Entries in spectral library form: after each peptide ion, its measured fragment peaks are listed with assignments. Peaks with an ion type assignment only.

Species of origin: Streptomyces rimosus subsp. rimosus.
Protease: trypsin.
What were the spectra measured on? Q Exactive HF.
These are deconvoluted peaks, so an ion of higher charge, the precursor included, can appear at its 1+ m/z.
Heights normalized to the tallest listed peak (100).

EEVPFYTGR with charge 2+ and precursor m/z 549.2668
102.056 = 5% [a1]
120.081 = 5% [imm F]
136.076 = 6% [imm Y]
158.093 = 3% [y1-NH3]
175.120 = 16% [y1]
217.134 = 14% [internal PF-CO]
231.098 = 19% [a2]
241.082 = 14% [b2-H2O]
245.129 = 9% [internal PF]
259.093 = 40% [b2]
333.189 = 6% [y3]
408.192 = 5% [internal PFY]
496.253 = 21% [y4]
643.321 = 18% [y5]
723.353 = 5% [y6-NH3]
740.375 = 100% [y6]
839.446 = 6% [y7]
Posterior probability: 99%

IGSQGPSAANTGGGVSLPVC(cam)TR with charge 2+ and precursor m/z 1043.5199
171.113 = 4% [b2]
175.120 = 15% [y1]
276.168 = 5% [y2]
330.141 = 3% [internal GSQG]
368.194 = 4% [b4-H2O]
436.198 = 12% [y3]
535.267 = 3% [y4]
615.295 = 4% [y5-NH3]
632.320 = 100% [y5]
680.335 = 7% [b8-H2O]
698.346 = 3% [b8]
745.405 = 13% [y6]
832.436 = 34% [y7]
883.431 = 3% [b10]
931.499 = 4% [y8]
988.527 = 11% [y9]
1045.550 = 15% [y10]
1102.570 = 44% [y11]
1203.618 = 32% [y12]
1299.643 = 7% [y13-H2O]
1317.660 = 49% [y13]
1371.682 = 3% [y14-NH3]
1388.700 = 56% [y14]
1459.736 = 18% [y15]
1546.770 = 7% [y16]
1626.798 = 4% [y17-NH3]
1643.823 = 41% [y17]
1682.831 = 4% [y18-H2O]
1700.845 = 32% [y18]
1811.890 = 3% [y19-NH3]
Posterior probability: 99%